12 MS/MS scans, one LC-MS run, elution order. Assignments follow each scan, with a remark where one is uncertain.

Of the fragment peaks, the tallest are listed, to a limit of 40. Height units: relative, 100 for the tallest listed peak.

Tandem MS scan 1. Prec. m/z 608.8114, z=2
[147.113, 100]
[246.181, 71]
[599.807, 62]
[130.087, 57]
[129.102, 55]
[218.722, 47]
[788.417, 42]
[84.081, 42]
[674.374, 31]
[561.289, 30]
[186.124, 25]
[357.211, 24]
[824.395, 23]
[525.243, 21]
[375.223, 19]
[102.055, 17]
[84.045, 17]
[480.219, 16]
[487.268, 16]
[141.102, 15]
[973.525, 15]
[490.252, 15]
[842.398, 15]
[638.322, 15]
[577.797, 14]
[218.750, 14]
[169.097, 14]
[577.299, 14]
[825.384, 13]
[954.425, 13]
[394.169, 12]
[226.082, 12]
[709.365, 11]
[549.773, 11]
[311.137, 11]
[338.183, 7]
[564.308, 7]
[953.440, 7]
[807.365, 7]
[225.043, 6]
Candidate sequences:
1) ENK[Carbamidomethyl]NLADEVK (75%)
Observed mass: 1215.608 Da
Peak annotations:
[147.113, 100] "y1"
[246.181, 71] "y2"
[599.807, 62] "prec-H2O^2"
[130.087, 57] "y1-NH3"
[129.102, 55] "y1-H2O"
[218.722, 47] "unknown"
[788.417, 42] "y7"
[84.081, 42] "K-NH3 immonium"
[674.374, 31] "y6"
[561.289, 30] "y5"
[186.124, 25] "unknown"
[357.211, 24] "y3-H2O"
[824.395, 23] "b7-H2O"
[525.243, 21] "b4-H2O"
[375.223, 19] "y3"
[102.055, 17] "a1"
[84.045, 17] "E-H2O immonium"
[480.219, 16] "unknown"
[487.268, 16] "y8^2"
[141.102, 15] "unknown"
[973.525, 15] "y8"
[490.252, 15] "y4"
[842.398, 15] "b7"
[638.322, 15] "b5-H2O"
[577.797, 14] "unknown"
[218.750, 14] "unknown"
[169.097, 14] "unknown"
[577.299, 14] "unknown"
[825.384, 13] "b7-NH3"
[954.425, 13] "b8-NH3"
[394.169, 12] "unknown"
[226.082, 12] "b2-H2O"
[709.365, 11] "b6-H2O"
[549.773, 11] "unknown"
[311.137, 11] "unknown"
[338.183, 7] "unknown"
[564.308, 7] "unknown"
[953.440, 7] "b8-H2O"
[807.365, 7] "unknown"
[225.043, 6] "unknown"

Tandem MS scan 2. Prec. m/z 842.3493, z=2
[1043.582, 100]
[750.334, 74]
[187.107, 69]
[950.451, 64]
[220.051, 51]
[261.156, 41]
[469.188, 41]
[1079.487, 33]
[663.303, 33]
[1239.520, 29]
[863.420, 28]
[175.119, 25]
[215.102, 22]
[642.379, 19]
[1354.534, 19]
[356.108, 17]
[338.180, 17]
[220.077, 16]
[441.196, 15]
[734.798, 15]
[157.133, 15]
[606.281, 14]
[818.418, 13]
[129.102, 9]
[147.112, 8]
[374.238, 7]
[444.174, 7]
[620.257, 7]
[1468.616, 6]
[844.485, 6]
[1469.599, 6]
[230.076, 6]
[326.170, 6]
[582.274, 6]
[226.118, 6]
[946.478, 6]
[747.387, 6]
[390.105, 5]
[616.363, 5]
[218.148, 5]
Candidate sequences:
1) DVNDC[Carbamidomethyl]ESISGHMYR picked at isotope +1 (99%)
Explained intensity: 53% | Cleavages seen: 11 of 13 | Observed mass: 1682.684 Da (M+1 peak) | Residues whose order the peaks leave open: D1-V2, H11-M12
Peak annotations:
[1043.582, 100] "unknown"
[750.334, 74] "y6"
[187.107, 69] "a2"
[950.451, 64] "y8"
[220.051, 51] "unknown"
[261.156, 41] "unknown"
[469.188, 41] "unknown"
[1079.487, 33] "y9"
[663.303, 33] "y5"
[1239.520, 29] "y10"
[863.420, 28] "y7"
[175.119, 25] "y1"
[215.102, 22] "b2"
[642.379, 19] "unknown"
[1354.534, 19] "y11"
[356.108, 17] "unknown"
[338.180, 17] "y2"
[220.077, 16] "unknown"
[441.196, 15] "unknown"
[734.798, 15] "y12^2"
[157.133, 15] "unknown"
[606.281, 14] "y4"
[818.418, 13] "unknown"
[129.102, 9] "unknown"
[147.112, 8] "unknown"
[374.238, 7] "unknown"
[444.174, 7] "b4"
[620.257, 7] "y10^2"
[1468.616, 6] "unknown"
[844.485, 6] "unknown"
[1469.599, 6] "unknown"
[230.076, 6] "internal ND"
[326.170, 6] "unknown"
[582.274, 6] "unknown"
[226.118, 6] "unknown"
[946.478, 6] "unknown"
[747.387, 6] "unknown"
[390.105, 5] "internal NDC[Carbamidomethyl]"
[616.363, 5] "unknown"
[218.148, 5] "unknown"

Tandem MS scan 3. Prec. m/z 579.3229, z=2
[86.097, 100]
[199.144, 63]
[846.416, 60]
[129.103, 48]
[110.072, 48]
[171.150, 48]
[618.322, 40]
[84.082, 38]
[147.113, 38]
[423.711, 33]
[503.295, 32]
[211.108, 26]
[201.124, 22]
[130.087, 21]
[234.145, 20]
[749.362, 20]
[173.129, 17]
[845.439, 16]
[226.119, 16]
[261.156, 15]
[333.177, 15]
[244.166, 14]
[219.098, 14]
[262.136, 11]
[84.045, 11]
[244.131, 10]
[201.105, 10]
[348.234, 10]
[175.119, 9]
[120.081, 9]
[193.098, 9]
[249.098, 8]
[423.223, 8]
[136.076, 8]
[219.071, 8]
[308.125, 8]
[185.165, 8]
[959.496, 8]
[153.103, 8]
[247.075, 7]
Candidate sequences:
1) VVLPMN[Deamidated]SQIR (98%)
Explained intensity: 47% | Cleavages seen: 6 of 9 | Observed mass: 1156.631 Da | Residues whose order the peaks leave open: S7-I9
Peak annotations:
[86.097, 100] "L/I immonium"
[199.144, 63] "b2"
[846.416, 60] "y7"
[129.103, 48] "unknown"
[110.072, 48] "unknown"
[171.150, 48] "a2"
[618.322, 40] "y5"
[84.082, 38] "unknown"
[147.113, 38] "unknown"
[423.711, 33] "y7^2"
[503.295, 32] "y4"
[211.108, 26] "unknown"
[201.124, 22] "unknown"
[130.087, 21] "unknown"
[234.145, 20] "unknown"
[749.362, 20] "y6"
[173.129, 17] "unknown"
[845.439, 16] "unknown"
[226.119, 16] "unknown"
[261.156, 15] "unknown"
[333.177, 15] "unknown"
[244.166, 14] "unknown"
[219.098, 14] "unknown"
[262.136, 11] "unknown"
[84.045, 11] "Q-NH3 immonium"
[244.131, 10] "unknown"
[201.105, 10] "unknown"
[348.234, 10] "unknown"
[175.119, 9] "y1"
[120.081, 9] "unknown"
[193.098, 9] "unknown"
[249.098, 8] "unknown"
[423.223, 8] "unknown"
[136.076, 8] "unknown"
[219.071, 8] "unknown"
[308.125, 8] "unknown"
[185.165, 8] "unknown"
[959.496, 8] "y8"
[153.103, 8] "unknown"
[247.075, 7] "internal MN[Deamidated]"

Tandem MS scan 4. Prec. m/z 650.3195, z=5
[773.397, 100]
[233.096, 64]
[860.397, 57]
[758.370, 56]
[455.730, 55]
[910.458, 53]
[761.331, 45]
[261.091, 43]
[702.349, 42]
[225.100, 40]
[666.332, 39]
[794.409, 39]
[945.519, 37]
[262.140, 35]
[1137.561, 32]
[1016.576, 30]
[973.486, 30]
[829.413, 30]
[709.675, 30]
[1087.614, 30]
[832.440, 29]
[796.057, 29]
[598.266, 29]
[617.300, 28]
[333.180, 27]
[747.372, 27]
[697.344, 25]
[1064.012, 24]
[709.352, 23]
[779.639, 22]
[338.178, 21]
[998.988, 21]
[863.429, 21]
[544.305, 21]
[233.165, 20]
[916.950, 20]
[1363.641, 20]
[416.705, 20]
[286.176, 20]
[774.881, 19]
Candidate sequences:
1) MEISHYVLFEGQSHHIAENIHGVFHADK picked at isotope +2 (95%)
Explained intensity: 63% | Cleavages seen: 14 of 27 | Organism: Drosophila melanogaster | Observed mass: 3246.561 Da (M+2 peak) | Residues whose order the peaks leave open: M1-E2, I3-H5, G11-H14, H15-E18, N19-I20, G22-V23, F24-H25, D27-K28
Peak annotations:
[773.397, 100] "y7"
[233.096, 64] "a2"
[860.397, 57] "b7"
[758.370, 56] "y20^3"
[455.730, 55] "y8^2"
[910.458, 53] "y8"
[761.331, 45] "b6"
[261.091, 43] "b2"
[702.349, 42] "unknown"
[225.100, 40] "internal SH"
[666.332, 39] "y18^3"
[794.409, 39] "y14^2"
[945.519, 37] "unknown"
[262.140, 35] "y2"
[1137.561, 32] "y10"
[1016.576, 30] "unknown"
[973.486, 30] "b8"
[829.413, 30] "unknown"
[709.675, 30] "unknown"
[1087.614, 30] "unknown"
[832.440, 29] "unknown"
[796.057, 29] "y21^3"
[598.266, 29] "b5"
[617.300, 28] "y5"
[333.180, 27] "y3"
[747.372, 27] "unknown"
[697.344, 25] "unknown"
[1064.012, 24] "unknown"
[709.352, 23] "y19^3"
[779.639, 22] "unknown"
[338.178, 21] "unknown"
[998.988, 21] "y18^2"
[863.429, 21] "unknown"
[544.305, 21] "unknown"
[233.165, 20] "unknown"
[916.950, 20] "unknown"
[1363.641, 20] "unknown"
[416.705, 20] "unknown"
[286.176, 20] "unknown"
[774.881, 19] "unknown"

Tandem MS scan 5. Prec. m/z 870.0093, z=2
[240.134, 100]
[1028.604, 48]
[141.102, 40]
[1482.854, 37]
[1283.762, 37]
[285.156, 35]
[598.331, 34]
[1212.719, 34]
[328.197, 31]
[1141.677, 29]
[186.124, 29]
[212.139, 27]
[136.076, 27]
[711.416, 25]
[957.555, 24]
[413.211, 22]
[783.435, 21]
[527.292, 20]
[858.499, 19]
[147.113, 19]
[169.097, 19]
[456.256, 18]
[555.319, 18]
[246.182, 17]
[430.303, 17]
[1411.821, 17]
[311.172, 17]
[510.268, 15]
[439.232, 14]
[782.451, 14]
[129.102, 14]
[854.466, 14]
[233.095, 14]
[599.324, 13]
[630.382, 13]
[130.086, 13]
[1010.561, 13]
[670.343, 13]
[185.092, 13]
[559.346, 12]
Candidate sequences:
1) AK[Carbamidomethyl]AQAAIAVEVAEALVK (45%)
2) [Carbamidomethyl]-AKAQAAIAVEVAEALVK (25%)
The site of the modification is ambiguous.
Observed mass: 1738.004 Da
Peak annotations for the leading candidate:
[240.134, 100] "b2-NH3"
[1028.604, 48] "y10"
[141.102, 40] "unknown"
[1482.854, 37] "y15"
[1283.762, 37] "y13"
[285.156, 35] "unknown"
[598.331, 34] "b6"
[1212.719, 34] "y12"
[328.197, 31] "b3"
[1141.677, 29] "y11"
[186.124, 29] "unknown"
[212.139, 27] "unknown"
[136.076, 27] "unknown"
[711.416, 25] "b7"
[957.555, 24] "y9"
[413.211, 22] "unknown"
[783.435, 21] "unknown"
[527.292, 20] "b5"
[858.499, 19] "y8"
[147.113, 19] "y1"
[169.097, 19] "unknown"
[456.256, 18] "b4"
[555.319, 18] "b11^2"
[246.182, 17] "y2"
[430.303, 17] "y4"
[1411.821, 17] "y14"
[311.172, 17] "b3-NH3"
[510.268, 15] "b5-NH3"
[439.232, 14] "b4-NH3"
[782.451, 14] "b8"
[129.102, 14] "y1-H2O"
[854.466, 14] "unknown"
[233.095, 14] "unknown"
[599.324, 13] "unknown"
[630.382, 13] "y6"
[130.086, 13] "y1-NH3"
[1010.561, 13] "b10"
[670.343, 13] "unknown"
[185.092, 13] "unknown"
[559.346, 12] "y5"

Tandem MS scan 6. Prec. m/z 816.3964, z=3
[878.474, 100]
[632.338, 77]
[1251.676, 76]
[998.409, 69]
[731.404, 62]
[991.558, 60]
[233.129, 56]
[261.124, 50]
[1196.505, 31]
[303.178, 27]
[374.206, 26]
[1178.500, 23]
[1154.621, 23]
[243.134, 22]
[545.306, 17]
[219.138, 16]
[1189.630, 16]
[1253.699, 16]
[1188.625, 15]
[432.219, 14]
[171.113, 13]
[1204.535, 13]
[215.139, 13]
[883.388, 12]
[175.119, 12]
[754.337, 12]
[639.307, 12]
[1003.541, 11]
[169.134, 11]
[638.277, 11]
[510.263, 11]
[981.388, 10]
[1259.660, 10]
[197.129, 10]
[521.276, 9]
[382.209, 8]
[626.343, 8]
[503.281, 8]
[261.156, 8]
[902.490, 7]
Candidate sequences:
1) PVANQEDEDPTPYLFVSLEQR (99%)
Explained intensity: 87% | Cleavages seen: 17 of 20 | Observed mass: 2446.167 Da | Residues whose order the peaks leave open: P1-V2, A3-N4, P10-T11
Peak annotations:
[878.474, 100] "y7"
[632.338, 77] "y5"
[1251.676, 76] "y10"
[998.409, 69] "b9"
[731.404, 62] "y6"
[991.558, 60] "y8"
[233.129, 56] "internal PY-CO"
[261.124, 50] "internal PY"
[1196.505, 31] "b11"
[303.178, 27] "y2"
[374.206, 26] "internal PYL"
[1178.500, 23] "b11-H2O"
[1154.621, 23] "y9"
[243.134, 22] "internal LE"
[545.306, 17] "y4"
[219.138, 16] "unknown"
[1189.630, 16] "unknown"
[1253.699, 16] "unknown"
[1188.625, 15] "unknown"
[432.219, 14] "y3"
[171.113, 13] "internal VA"
[1204.535, 13] "unknown"
[215.139, 13] "internal LE-CO"
[883.388, 12] "b8"
[175.119, 12] "y1"
[754.337, 12] "b7"
[639.307, 12] "b6"
[1003.541, 11] "unknown"
[169.134, 11] "a2"
[638.277, 11] "unknown"
[510.263, 11] "b5"
[981.388, 10] "b9-NH3"
[1259.660, 10] "unknown"
[197.129, 10] "b2"
[521.276, 9] "internal PYLF"
[382.209, 8] "b4"
[626.343, 8] "y10^2"
[503.281, 8] "unknown"
[261.156, 8] "unknown"
[902.490, 7] "unknown"

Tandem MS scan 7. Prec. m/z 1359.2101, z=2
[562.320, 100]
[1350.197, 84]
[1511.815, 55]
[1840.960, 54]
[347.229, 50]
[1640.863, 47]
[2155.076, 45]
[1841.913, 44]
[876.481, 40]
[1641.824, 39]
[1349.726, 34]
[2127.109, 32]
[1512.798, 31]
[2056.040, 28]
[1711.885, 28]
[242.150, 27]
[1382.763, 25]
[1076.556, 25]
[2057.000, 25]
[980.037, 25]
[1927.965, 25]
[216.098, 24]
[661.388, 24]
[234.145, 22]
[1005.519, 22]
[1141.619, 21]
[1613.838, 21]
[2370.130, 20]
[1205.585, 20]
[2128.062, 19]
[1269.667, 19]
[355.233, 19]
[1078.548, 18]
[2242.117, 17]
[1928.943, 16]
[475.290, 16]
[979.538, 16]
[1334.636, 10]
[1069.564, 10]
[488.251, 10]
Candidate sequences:
1) LSIENSDLLRQLEEAESQVSQLSK picked at isotope +1 (99%)
Explained intensity: 72% | Cleavages seen: 14 of 23 | Observed mass: 2716.406 Da (M+1 peak) | Residues whose order the peaks leave open: L1-D7, L8-R10, S23-K24
Peak annotations:
[562.320, 100] "y5"
[1350.197, 84] "prec-NH3^2"
[1511.815, 55] "b13"
[1840.960, 54] "b16"
[347.229, 50] "y3"
[1640.863, 47] "b14"
[2155.076, 45] "b19"
[1841.913, 44] "unknown"
[876.481, 40] "y8"
[1641.824, 39] "unknown"
[1349.726, 34] "unknown"
[2127.109, 32] "unknown"
[1512.798, 31] "unknown"
[2056.040, 28] "b18"
[1711.885, 28] "b15"
[242.150, 27] "internal QL"
[1382.763, 25] "b12"
[1076.556, 25] "y10"
[2057.000, 25] "unknown"
[980.037, 25] "y17^2 M+1"
[1927.965, 25] "b17"
[216.098, 24] "internal SQ"
[661.388, 24] "y6"
[234.145, 22] "y2"
[1005.519, 22] "y9"
[1141.619, 21] "b10"
[1613.838, 21] "unknown"
[2370.130, 20] "unknown"
[1205.585, 20] "y11"
[2128.062, 19] "unknown"
[1269.667, 19] "b11"
[355.233, 19] "unknown"
[1078.548, 18] "unknown"
[2242.117, 17] "b20"
[1928.943, 16] "unknown"
[475.290, 16] "y4"
[979.538, 16] "y17^2"
[1334.636, 10] "y12"
[1069.564, 10] "unknown"
[488.251, 10] "unknown"

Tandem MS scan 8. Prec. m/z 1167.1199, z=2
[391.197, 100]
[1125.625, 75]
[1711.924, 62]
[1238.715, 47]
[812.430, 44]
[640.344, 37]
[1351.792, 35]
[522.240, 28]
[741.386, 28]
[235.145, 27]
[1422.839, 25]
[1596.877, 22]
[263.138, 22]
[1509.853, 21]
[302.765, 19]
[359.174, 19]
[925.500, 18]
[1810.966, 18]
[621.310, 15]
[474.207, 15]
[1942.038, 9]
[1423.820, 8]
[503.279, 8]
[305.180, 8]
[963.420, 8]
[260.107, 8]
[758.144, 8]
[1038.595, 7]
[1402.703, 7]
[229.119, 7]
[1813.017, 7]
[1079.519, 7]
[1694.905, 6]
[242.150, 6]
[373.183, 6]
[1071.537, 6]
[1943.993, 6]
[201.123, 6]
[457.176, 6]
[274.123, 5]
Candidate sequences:
1) YVQMVDSSAIISLIATHLQDK picked at isotope +1 (99%)
Explained intensity: 87% | Cleavages seen: 16 of 20 | Organism: Drosophila melanogaster | Observed mass: 2332.225 Da (M+1 peak) | Residues whose order the peaks leave open: Y1-V2, L18-K21
Peak annotations:
[391.197, 100] "b3"
[1125.625, 75] "y10"
[1711.924, 62] "y16"
[1238.715, 47] "y11"
[812.430, 44] "y7"
[640.344, 37] "y5"
[1351.792, 35] "y12"
[522.240, 28] "b4"
[741.386, 28] "y6"
[235.145, 27] "a2"
[1422.839, 25] "y13"
[1596.877, 22] "y15"
[263.138, 22] "b2"
[1509.853, 21] "y14"
[302.765, 19] "unknown"
[359.174, 19] "internal VQM"
[925.500, 18] "y8"
[1810.966, 18] "y17"
[621.310, 15] "b5"
[474.207, 15] "unknown"
[1942.038, 9] "y18"
[1423.820, 8] "unknown"
[503.279, 8] "y4"
[305.180, 8] "unknown"
[963.420, 8] "b9-H2O"
[260.107, 8] "internal QM"
[758.144, 8] "unknown"
[1038.595, 7] "y9"
[1402.703, 7] "unknown"
[229.119, 7] "unknown"
[1813.017, 7] "unknown"
[1079.519, 7] "unknown"
[1694.905, 6] "y16-NH3"
[242.150, 6] "internal LQ"
[373.183, 6] "b3-H2O"
[1071.537, 6] "unknown"
[1943.993, 6] "unknown"
[201.123, 6] "internal IS"
[457.176, 6] "unknown"
[274.123, 5] "unknown"

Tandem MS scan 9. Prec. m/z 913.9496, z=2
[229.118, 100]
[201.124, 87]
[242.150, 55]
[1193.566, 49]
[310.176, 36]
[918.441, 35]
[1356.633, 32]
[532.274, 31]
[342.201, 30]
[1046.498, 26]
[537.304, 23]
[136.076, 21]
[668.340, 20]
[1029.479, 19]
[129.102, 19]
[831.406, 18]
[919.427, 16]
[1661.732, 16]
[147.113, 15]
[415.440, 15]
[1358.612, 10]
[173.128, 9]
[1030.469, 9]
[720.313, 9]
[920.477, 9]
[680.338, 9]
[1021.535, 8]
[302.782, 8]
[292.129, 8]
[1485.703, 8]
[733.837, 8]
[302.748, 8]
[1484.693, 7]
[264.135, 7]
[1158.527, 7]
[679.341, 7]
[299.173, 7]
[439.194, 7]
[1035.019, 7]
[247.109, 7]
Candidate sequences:
1) DLIQYFQSYMNIYK picked at isotope +1 (99%)
Explained intensity: 76% | Cleavages seen: 11 of 13 | Organism: Drosophila melanogaster | Observed mass: 1825.885 Da (M+1 peak) | Residues whose order the peaks leave open: D1-L2, N11-I12
Peak annotations:
[229.118, 100] "b2"
[201.124, 87] "a2"
[242.150, 55] "internal IQ"
[1193.566, 49] "y9"
[310.176, 36] "y2"
[918.441, 35] "y7"
[1356.633, 32] "y10"
[532.274, 31] "unknown"
[342.201, 30] "b3"
[1046.498, 26] "y8"
[537.304, 23] "y4"
[136.076, 21] "Y immonium"
[668.340, 20] "y5"
[1029.479, 19] "y8-NH3"
[129.102, 19] "y1-H2O"
[831.406, 18] "y6"
[919.427, 16] "unknown"
[1661.732, 16] "unknown"
[147.113, 15] "y1"
[415.440, 15] "unknown"
[1358.612, 10] "unknown"
[173.128, 9] "unknown"
[1030.469, 9] "unknown"
[720.313, 9] "unknown"
[920.477, 9] "unknown"
[680.338, 9] "unknown"
[1021.535, 8] "unknown"
[302.782, 8] "unknown"
[292.129, 8] "internal QY"
[1485.703, 8] "y11 M+1"
[733.837, 8] "y11-H2O^2"
[302.748, 8] "unknown"
[1484.693, 7] "y11"
[264.135, 7] "internal QY-CO"
[1158.527, 7] "unknown"
[679.341, 7] "unknown"
[299.173, 7] "unknown"
[439.194, 7] "unknown"
[1035.019, 7] "unknown"
[247.109, 7] "unknown"

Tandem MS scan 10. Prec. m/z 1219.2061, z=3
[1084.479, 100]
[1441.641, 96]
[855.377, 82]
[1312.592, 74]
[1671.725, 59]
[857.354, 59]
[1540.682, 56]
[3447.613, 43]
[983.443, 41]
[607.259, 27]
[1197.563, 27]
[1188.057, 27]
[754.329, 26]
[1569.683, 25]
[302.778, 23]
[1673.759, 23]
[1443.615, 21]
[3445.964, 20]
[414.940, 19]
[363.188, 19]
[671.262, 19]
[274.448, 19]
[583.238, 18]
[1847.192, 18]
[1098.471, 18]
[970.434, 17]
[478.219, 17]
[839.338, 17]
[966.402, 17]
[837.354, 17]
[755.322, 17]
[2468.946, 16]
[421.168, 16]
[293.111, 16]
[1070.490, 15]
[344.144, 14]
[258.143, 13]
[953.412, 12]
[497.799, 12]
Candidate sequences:
1) SYYEQWLQEENVGQEVMVEDLTQTFEDSEK picked at isotope +2 (45%)
2) SYYEQWLQEEN[Deamidated]VGQEVMVEDLTQTFEDSEK picked at isotope +1 (25%)
3) SYYEQWLQEENVGQ[Deamidated]EVMVEDLTQTFEDSEK picked at isotope +1 (20%)
The extra dalton could be deamidation or an isotope peak.
Observed mass: 3654.596 Da (M+2 peak)
Peak annotations for the leading candidate:
[1084.479, 100] "y9"
[1441.641, 96] "y12"
[855.377, 82] "y7"
[1312.592, 74] "y11"
[1671.725, 59] "y14"
[857.354, 59] "b6"
[1540.682, 56] "y13"
[3447.613, 43] "unknown"
[983.443, 41] "y8"
[607.259, 27] "y5"
[1197.563, 27] "y10"
[1188.057, 27] "unknown"
[754.329, 26] "y6"
[1569.683, 25] "b12"
[302.778, 23] "unknown"
[1673.759, 23] "unknown"
[1443.615, 21] "unknown"
[3445.964, 20] "unknown"
[414.940, 19] "unknown"
[363.188, 19] "y3"
[671.262, 19] "b5"
[274.448, 19] "unknown"
[583.238, 18] "unknown"
[1847.192, 18] "unknown"
[1098.471, 18] "b8"
[970.434, 17] "b7"
[478.219, 17] "y4"
[839.338, 17] "b6-H2O"
[966.402, 17] "y8-NH3"
[837.354, 17] "y7-H2O"
[755.322, 17] "unknown"
[2468.946, 16] "unknown"
[421.168, 16] "unknown"
[293.111, 16] "unknown"
[1070.490, 15] "a8"
[344.144, 14] "internal VED"
[258.143, 13] "y2-H2O"
[953.412, 12] "b7-NH3"
[497.799, 12] "unknown"

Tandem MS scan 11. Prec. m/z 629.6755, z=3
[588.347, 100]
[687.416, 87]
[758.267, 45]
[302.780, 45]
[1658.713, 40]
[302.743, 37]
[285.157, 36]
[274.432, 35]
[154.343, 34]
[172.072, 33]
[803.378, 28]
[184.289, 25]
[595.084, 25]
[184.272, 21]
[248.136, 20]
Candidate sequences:
1) GNLLIDMEEALVTQALR picked at isotope +1 (90%)
Explained intensity: 42% | Cleavages seen: 4 of 16 | Observed mass: 1886.005 Da (M+1 peak) | Residues whose order the peaks leave open: G1-N2, L4-L11, T13-R17
Peak annotations:
[588.347, 100] "y5"
[687.416, 87] "y6"
[758.267, 45] "unknown"
[302.780, 45] "unknown"
[1658.713, 40] "unknown"
[302.743, 37] "unknown"
[285.157, 36] "b3"
[274.432, 35] "unknown"
[154.343, 34] "unknown"
[172.072, 33] "b2"
[803.378, 28] "unknown"
[184.289, 25] "unknown"
[595.084, 25] "unknown"
[184.272, 21] "unknown"
[248.136, 20] "unknown"

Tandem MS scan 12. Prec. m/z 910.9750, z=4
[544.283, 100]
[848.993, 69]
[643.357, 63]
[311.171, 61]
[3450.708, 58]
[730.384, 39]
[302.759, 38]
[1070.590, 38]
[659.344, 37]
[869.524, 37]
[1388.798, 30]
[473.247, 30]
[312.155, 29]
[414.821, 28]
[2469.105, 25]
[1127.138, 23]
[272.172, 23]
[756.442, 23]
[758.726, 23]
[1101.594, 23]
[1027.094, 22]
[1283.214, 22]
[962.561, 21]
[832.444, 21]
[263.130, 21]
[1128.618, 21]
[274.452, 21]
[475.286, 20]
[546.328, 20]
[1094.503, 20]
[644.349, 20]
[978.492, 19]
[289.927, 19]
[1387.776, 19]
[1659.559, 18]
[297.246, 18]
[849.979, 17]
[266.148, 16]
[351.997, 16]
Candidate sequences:
1) AASVPVDFEC[Carbamidomethyl]YFLSEINPVLSAKLEDVVASIQK picked at isotope +2 (90%)
Explained intensity: 30% | Cleavages seen: 9 of 32 | Organism: Drosophila melanogaster | Observed mass: 3639.871 Da (M+2 peak) | Residues whose order the peaks leave open: A1-F12, I16-N17, P18-L20, S21-K23, L24-V28, S30-K33
Peak annotations:
[544.283, 100] "unknown"
[848.993, 69] "y16^2"
[643.357, 63] "unknown"
[311.171, 61] "b4-H2O"
[3450.708, 58] "unknown"
[730.384, 39] "unknown"
[302.759, 38] "unknown"
[1070.590, 38] "y20^2"
[659.344, 37] "unknown"
[869.524, 37] "unknown"
[1388.798, 30] "unknown"
[473.247, 30] "unknown"
[312.155, 29] "internal PVD"
[414.821, 28] "unknown"
[2469.105, 25] "unknown"
[1127.138, 23] "y21^2"
[272.172, 23] "unknown"
[756.442, 23] "unknown"
[758.726, 23] "unknown"
[1101.594, 23] "y10"
[1027.094, 22] "y19^2"
[1283.214, 22] "unknown"
[962.561, 21] "y18^2"
[832.444, 21] "unknown"
[263.130, 21] "unknown"
[1128.618, 21] "unknown"
[274.452, 21] "unknown"
[475.286, 20] "y4"
[546.328, 20] "y5"
[1094.503, 20] "unknown"
[644.349, 20] "unknown"
[978.492, 19] "unknown"
[289.927, 19] "unknown"
[1387.776, 19] "y13"
[1659.559, 18] "unknown"
[297.246, 18] "unknown"
[849.979, 17] "unknown"
[266.148, 16] "unknown"
[351.997, 16] "unknown"

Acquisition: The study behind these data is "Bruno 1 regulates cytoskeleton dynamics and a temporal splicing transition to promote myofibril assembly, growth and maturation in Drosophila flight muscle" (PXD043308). Sample: Drosophila melanogaster. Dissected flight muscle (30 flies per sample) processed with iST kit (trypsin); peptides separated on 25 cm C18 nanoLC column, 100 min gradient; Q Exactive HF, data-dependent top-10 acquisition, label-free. Experimental condition: material: flight muscle. Protein digestion was performed with trypsin. MS instrument: Q Exactive HF | fragmentation: HCD.